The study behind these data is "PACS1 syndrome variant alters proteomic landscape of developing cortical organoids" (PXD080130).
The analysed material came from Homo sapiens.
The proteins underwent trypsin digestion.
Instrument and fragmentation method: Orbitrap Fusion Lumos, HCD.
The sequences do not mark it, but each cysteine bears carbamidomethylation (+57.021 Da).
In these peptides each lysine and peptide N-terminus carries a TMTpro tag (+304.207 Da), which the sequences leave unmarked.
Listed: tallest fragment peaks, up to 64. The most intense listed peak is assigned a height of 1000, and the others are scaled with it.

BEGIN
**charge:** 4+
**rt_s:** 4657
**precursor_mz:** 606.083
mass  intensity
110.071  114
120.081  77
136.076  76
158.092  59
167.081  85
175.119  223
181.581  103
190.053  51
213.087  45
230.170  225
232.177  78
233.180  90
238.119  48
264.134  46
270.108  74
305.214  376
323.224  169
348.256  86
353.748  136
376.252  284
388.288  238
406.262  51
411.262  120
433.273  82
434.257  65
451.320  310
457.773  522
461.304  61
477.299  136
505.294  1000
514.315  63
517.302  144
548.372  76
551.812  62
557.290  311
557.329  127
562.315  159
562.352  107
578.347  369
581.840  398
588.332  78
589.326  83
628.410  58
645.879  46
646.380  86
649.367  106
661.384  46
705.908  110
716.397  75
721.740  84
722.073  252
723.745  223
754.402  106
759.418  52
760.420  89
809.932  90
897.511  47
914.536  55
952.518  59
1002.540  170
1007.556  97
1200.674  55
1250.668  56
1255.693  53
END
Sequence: ALRPGDLPPS[Phospho]PDDVKR
ID confidence: 0.99
Chemical formula: C91[13C]14H176N25[15N]4O33P
Monoisotopic mass: 2420.3074 Da
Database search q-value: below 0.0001
Protein match: Tripartite motif-containing protein 3 (TRIM3, O75382)
Protein positions: 418-433
Order not shown by the fragments: L2-R3, P4-D6, P8-S10, P11-D12, V14-K15
Fragment ions: 175.12 [y1]; 353.75 [y3^2+]; 411.26 [y4^2+]; 517.30 [y6^2+]; 754.40 [y10^2+]; 376.25 [b1]; 323.22 [b3^2+]; 914.54 [b6]; 457.77 [b6^2+]; 514.32 [b7^2+]; 158.09 [y1-17]; 551.81 [y7-98^2+]; 628.41 [b3-17]; 897.51 [b6-17]; 645.88 [b10-98^2+]; 348.26 [a1]; 270.11 [internal-PGD]; 305.21 [whole tag]